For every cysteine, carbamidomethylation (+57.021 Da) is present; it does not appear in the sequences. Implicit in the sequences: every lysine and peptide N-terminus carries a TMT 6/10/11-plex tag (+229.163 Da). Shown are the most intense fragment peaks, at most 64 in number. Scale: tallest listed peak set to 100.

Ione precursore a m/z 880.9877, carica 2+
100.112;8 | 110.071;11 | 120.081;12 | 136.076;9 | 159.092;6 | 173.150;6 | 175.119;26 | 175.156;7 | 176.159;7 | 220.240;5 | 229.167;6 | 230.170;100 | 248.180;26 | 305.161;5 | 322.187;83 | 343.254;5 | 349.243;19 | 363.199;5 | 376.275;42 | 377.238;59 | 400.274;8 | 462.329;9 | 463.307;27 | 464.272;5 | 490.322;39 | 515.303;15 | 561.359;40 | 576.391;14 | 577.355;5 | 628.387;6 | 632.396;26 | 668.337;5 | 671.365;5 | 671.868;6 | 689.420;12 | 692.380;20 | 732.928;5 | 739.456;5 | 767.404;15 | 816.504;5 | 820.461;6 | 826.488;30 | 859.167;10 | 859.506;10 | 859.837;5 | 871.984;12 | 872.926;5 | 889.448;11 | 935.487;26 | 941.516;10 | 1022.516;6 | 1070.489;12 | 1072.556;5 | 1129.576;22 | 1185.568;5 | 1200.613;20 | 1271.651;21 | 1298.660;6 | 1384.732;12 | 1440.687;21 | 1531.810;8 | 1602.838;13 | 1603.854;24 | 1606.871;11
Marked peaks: 120.081 is imm(F); 136.076 is imm(Y); 230.170 is cleaved tag; 349.243 is a1; 376.275 is y1; 377.238 is b1; 462.329 is a2; 463.307 is y2; 490.322 is b2; 561.359 is b3; 576.391 is y3; 632.396 is b4; 689.420 is b5; 739.456 is y4; 820.461 is b6; 826.488 is y5; 871.984 is parent-H2O 2+; 935.487 is b7; 941.516 is y6; 1022.516 is b8; 1072.556 is y7; 1129.576 is y8; 1200.613 is y9; 1271.651 is y10; 1298.660 is b10; 1384.732 is y11
Top hit: FLAAGMDSYLSK
Match confidence: 0.99
Monoisotopic mass: 1759.9584 Da; Error: +1.4 ppm; Explained intensity: 57%; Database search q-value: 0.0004; Order taken from the database: none

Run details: Organism(s): Oceanidesulfovibrio marinus. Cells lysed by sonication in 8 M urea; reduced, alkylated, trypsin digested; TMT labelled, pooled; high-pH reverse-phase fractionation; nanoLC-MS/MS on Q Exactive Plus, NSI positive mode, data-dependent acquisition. Experimental condition: run type: fraction series; strain: CS1; material: cells. enzyme=trypsin. The instrument was Q Exactive Plus, and the fragmentation method was HCD.